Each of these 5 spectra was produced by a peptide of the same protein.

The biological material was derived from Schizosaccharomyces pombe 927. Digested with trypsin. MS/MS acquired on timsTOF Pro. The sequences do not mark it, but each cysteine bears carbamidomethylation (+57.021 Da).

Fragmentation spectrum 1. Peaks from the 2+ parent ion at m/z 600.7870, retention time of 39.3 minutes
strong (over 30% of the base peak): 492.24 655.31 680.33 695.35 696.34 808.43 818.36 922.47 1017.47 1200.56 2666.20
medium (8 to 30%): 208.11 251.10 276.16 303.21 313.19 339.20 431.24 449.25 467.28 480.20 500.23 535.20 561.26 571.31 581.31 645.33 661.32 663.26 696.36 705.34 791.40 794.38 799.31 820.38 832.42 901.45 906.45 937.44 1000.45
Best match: DYNINDYRK (confidence 99%)
Annotation: y6 808.43, y7 922.47, parent 1200.56, y5 695.35, a2 251.10, y4 581.31, y3-NH3 449.25, y6-NH3 791.40, y2 303.21

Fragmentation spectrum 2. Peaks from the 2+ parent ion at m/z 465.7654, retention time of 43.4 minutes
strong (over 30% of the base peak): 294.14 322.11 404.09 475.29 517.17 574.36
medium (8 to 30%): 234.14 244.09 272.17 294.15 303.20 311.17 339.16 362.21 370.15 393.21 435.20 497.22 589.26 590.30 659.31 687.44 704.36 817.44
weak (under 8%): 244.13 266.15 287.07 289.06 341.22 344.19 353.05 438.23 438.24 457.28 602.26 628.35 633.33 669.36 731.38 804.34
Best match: ENIVLGASK (confidence 99%)
Annotation: y5 475.29, y6 574.36, b3-H2O 339.16, y4 362.21, b2 244.09, y7 687.44, y2 234.14, y5-H2O 457.28, b4-H2O 438.24, internal VLGA 341.22, y4-H2O 344.19

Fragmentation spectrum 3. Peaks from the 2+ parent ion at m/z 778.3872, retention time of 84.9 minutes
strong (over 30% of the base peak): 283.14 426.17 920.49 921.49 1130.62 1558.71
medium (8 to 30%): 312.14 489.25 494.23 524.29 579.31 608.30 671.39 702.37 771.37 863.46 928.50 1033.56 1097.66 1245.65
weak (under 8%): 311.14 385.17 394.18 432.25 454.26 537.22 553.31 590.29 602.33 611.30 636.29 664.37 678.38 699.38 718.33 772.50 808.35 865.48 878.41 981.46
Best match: FYDPIGGQVFLDGK (confidence 99%)
Annotation: y11 1130.62, a2 283.14, b3 426.17, y9 920.49, y12 1245.65, y5 579.31, y10 1033.56, y8 863.46, b2 311.14, y4 432.25, y6 678.38, b8 878.41

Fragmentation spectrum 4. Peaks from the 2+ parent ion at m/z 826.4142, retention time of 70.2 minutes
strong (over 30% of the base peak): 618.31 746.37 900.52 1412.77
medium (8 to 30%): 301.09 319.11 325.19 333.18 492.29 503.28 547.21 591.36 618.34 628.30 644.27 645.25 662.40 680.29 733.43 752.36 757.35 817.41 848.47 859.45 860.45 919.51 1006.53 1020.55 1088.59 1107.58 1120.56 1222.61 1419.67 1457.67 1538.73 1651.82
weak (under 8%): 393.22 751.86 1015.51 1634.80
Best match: ITTDTNFIQDGLGEK (confidence 99%)
Annotation: y7 746.37, y6 618.31, parent 1651.82, y5 503.28, y9 1006.53, y8 859.45, y13-H2O 1419.67, y10 1120.56, y14 1538.73, y3 333.18, b6-H2O 628.30, parent-H2O^2+ 817.41
Another precursor seems to contribute: ASCIDSTADAAVVFAR/2 at m/z 827.40, with b3 319.11, y3 393.22, y4 492.29, b5 547.21, y5 591.36, y6 662.40, y7 733.43, y8 848.47, y10 1020.55, y11 1107.58, y12 1222.61

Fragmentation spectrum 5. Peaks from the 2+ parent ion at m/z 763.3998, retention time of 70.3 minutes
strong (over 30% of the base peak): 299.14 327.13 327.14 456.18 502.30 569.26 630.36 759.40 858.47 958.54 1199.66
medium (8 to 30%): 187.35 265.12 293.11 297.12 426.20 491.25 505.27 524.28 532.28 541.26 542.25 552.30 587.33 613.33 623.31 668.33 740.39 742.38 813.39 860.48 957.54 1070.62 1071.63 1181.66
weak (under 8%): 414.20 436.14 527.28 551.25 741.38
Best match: YYELVVEQGLNKA (confidence 99%)
Annotation: b2 327.13, y8 858.47, a2 299.14, b3 456.18, y7 759.40, b4 569.26, y6 630.36, y5 502.30, y11 1199.66, y9 957.54, internal YE 293.11, b5 668.33, internal YELV 505.27, y7-NH3 742.38, y11-H2O 1181.66, y10 1070.62, internal YE-CO 265.12, a4 541.26, y6-NH3 613.33, internal VEQG 414.20, b4-H2O 551.25

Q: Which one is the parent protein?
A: Leptomycin B resistance protein pmd1 (pmd1, P36619).

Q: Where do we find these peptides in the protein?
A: ITTDTNFIQDGLGEK (203-217), FYDPIGGQVFLDGK (471-484), DYNINDYRK (1187-1195), ENIVLGASK (1213-1221), YYELVVEQGLNKA (1350-1362).

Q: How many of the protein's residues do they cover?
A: Covered: 60 of 1362 residues = 4%.